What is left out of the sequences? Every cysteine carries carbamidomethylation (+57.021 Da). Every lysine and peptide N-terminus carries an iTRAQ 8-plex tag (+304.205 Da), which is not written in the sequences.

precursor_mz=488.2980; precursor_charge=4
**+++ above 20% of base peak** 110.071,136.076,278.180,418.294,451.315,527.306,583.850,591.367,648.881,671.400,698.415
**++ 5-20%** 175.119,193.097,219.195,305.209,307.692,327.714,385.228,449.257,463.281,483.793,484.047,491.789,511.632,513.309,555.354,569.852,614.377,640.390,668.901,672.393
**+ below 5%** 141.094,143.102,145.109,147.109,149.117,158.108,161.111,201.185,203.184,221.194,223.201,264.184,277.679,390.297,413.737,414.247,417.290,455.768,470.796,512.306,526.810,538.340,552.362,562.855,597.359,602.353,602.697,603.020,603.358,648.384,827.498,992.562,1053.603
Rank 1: LHVDGAILGYKR
Reliability: 99%
Modified residues: only the fixed ones | Calculated mass: 1949.1672 Da | Precursor mass error: -2.2 ppm | Explained intensity: 48% | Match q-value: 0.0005 | Source protein: Uncharacterized protein (PHATRDRAFT_23687, B7GCP8) | Location: 10-21 | Organism: Phaeodactylum tricornutum | Neutral mass: 1949.163 Da | Order taken from the database: G9-K11
Peak annotations:
110.071,Imm-H
136.076,Imm-Y
175.119,y1
278.180,b2^2+
305.209,intact tag
327.714,b3^2+
385.228,b4^2+
390.297,a1
413.737,b5^2+
418.294,b1
449.257,b6^2+
470.796,y5^2+
483.793,precursor-18^4+
484.047,precursor-18^4+ isotope
511.632,y11^3+
555.354,b2
562.855,y7^2+
591.367,y8^2+
648.881,y9^2+
698.415,y10^2+
827.498,y4

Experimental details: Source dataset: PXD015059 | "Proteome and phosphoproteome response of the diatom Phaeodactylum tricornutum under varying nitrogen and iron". The sample was taken from Phaeodactylum tricornutum. Cleavage enzyme: trypsin. The instrument in this experiment was LTQ Orbitrap Velos.